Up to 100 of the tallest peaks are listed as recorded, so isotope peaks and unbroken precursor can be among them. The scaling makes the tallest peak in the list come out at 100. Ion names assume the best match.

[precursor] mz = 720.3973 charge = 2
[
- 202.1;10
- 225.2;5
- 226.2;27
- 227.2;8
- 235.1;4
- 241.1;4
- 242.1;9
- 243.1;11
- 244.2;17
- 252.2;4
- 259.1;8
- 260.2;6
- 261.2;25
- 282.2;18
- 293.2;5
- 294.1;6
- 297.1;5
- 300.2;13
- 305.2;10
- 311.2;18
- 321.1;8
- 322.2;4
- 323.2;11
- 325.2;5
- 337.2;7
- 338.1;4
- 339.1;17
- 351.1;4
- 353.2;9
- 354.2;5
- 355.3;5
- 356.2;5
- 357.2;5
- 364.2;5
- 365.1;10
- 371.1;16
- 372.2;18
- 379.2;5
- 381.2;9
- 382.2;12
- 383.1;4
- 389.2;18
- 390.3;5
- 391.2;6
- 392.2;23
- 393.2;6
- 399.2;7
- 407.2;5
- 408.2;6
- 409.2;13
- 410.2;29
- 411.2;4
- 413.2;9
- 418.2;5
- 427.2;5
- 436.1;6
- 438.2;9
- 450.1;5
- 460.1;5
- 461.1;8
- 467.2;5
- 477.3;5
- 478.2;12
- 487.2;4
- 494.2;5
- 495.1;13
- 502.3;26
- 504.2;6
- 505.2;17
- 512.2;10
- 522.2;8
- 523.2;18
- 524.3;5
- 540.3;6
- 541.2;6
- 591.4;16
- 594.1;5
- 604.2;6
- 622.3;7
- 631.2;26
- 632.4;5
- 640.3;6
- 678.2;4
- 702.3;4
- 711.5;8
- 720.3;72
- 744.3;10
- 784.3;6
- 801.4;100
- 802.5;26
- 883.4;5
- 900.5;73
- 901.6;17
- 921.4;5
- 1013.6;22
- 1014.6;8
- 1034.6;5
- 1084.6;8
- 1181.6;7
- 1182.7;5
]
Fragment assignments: y2 at 261.2; y3 at 389.2; y4 at 502.3; y5 at 631.2; y6 at 744.3; y7 at 801.4; y8 at 900.5; y9 at 1013.6; y10 at 1084.6; y11 at 1181.6; y11++ at 591.4; b2 at 202.1; b3 at 259.1; b5 at 427.2; b6 at 540.3; y2-H2O at 243.1; y2-NH3 at 244.2; y3-H2O at 371.1; y3-NH3 at 372.2; b3-H2O at 241.1; b3-NH3 at 242.1; b4-NH3 at 339.1; b5-H2O at 409.2; b5-NH3 at 410.2; b6-H2O at 522.2; b6-NH3 at 523.2; b7-NH3 at 622.3; b8-H2O at 678.2; b10-NH3 at 921.4; b11-NH3 at 1034.6; a5 at 399.2; a6 at 512.2; y3 M+1 at 390.3; b5-NH3 M+1 at 411.2; b6-NH3 M+1 at 524.3; y5 M+1 at 632.4; y7 M+1 at 802.5; y8 M+1 at 901.6; y9 M+1 at 1014.6; y11 M+1 at 1182.7
Proposed peptide: SNGPALVGIELQNK (near certain)
PTMs: none; Mass error: +1.4 ppm; Backbone bonds with an ion: 11 of 13; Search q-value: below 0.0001; Source protein: L-threonine dehydratase biosynthetic IlvA (ilvA, P37946); Residues: 378-391; Protein's organism: Bacillus subtilis; Order taken from the database: S1-N2, N13-K14

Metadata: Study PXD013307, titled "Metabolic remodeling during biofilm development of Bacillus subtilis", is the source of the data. Material from Bacillus subtilis subsp. subtilis NCIB 3610 = ATCC 6051 = DSM 10 was analysed. Enzyme used for proteolysis: trypsin. Which fragmentation method? HCD. MS2 resolution: low (0.5 m/z tolerance).